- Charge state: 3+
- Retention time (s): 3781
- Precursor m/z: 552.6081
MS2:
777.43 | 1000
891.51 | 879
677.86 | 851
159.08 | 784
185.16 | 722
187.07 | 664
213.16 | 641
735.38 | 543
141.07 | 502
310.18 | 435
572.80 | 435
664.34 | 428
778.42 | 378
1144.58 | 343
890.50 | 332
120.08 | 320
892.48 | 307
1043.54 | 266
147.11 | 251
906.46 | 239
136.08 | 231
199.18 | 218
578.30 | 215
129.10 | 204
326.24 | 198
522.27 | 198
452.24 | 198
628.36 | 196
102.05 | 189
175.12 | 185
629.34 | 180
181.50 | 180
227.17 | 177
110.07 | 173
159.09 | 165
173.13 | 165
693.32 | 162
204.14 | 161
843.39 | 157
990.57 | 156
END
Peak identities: 147.11 is y1, 310.18 is y2, 777.43 is y6, 906.46 is y7, 1043.54 is y8, 522.27 is y8^2+, 1144.58 is y9, 572.80 is y9^2+, 629.34 is y10^2+, 677.86 is y11^2+, 452.24 is y11^3+, 735.38 is y12^2+, 187.07 is b2, 129.10 is y1-H2O, 159.08 is a2, 102.05 is immonium E, 110.07 is immonium H, 136.08 is immonium Y, 159.09 is immonium W
Candidate: GEDPITHEPAWIYK 99%
Molecular formula: C77H110N18O23
Monoisotopic mass: 1654.7991 Da
Mass error: +2.0 ppm
Explained intensity: 52%
Bonds covered: 9 of 13
Taxon: Toxoplasma gondii
Stretches of unproven order: G1-E2, P9-I12

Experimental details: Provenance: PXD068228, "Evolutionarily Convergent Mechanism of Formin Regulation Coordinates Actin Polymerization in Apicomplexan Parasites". Material from Toxoplasma gondii ME49 was analysed. Experimental condition: strain: ME49; extract: in-gel tryptic digest. Protease for the digest: trypsin. The instrument was Orbitrap Eclipse.